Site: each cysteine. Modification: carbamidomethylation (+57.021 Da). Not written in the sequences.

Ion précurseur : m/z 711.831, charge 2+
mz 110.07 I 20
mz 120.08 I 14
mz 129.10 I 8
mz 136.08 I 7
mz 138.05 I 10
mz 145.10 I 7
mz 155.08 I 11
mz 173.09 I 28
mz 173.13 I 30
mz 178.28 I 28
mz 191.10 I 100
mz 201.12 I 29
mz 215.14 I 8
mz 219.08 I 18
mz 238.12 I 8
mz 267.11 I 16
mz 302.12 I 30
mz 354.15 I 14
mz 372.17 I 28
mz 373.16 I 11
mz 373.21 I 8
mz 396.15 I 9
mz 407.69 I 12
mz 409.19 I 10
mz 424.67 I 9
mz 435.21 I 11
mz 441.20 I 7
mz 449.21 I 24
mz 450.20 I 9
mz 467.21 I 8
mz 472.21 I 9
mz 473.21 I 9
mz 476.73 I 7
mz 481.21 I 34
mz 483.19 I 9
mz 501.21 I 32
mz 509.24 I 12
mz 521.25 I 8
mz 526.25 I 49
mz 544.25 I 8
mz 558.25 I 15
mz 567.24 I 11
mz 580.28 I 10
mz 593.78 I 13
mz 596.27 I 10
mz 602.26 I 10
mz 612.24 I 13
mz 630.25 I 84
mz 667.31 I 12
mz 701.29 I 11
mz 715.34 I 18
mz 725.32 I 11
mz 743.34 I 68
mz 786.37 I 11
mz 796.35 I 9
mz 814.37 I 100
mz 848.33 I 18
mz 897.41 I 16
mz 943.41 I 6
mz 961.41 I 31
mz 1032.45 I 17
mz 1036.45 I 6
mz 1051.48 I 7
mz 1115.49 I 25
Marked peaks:
191.10,y2
372.17,b3
501.21,b4
630.25,b5
743.34,b6
814.37,b7
407.69,b7 2+
961.41,b8
481.21,b8 2+
1032.45,b9
567.24,b10 2+
667.31,b12 2+
173.09,y2-H2O
373.21,y4-H2O
354.15,b3-H2O
483.19,b4-H2O
612.24,b5-H2O
725.32,b6-H2O
796.35,b7-H2O
897.41,b8-CH4SO
943.41,b8-H2O
472.21,b8-H2O 2+
1115.49,b10-H2O
558.25,b10-H2O 2+
473.21,a4
602.26,a5
715.34,a6
786.37,a7
173.13,TV-CO internal
201.12,TV internal
219.08,AM(ox) internal
267.11,HE internal
396.15,HEE internal
509.24,HEEI internal
110.07,imm H
120.08,imm F
Putative peptide: FSHEEIAM(ox)ATVTA [very strong]
Elemental formula: C61H95N15O22S
Calculated monoisotopic mass: 1421.6497 Da
Taxon: Homo sapiens
Observed mass: 1421.647 Da
Cleavage: one end was not made by the enzyme
Stretches of unproven order: F1-H3

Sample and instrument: Biological source: Homo sapiens. Experimental condition: material: conditioned medium; strain: leader subpopulation. Protease used: trypsin. Fragmentation: HCD; instrument: Thermo Orbitrap Fusion Lumos Tribrid.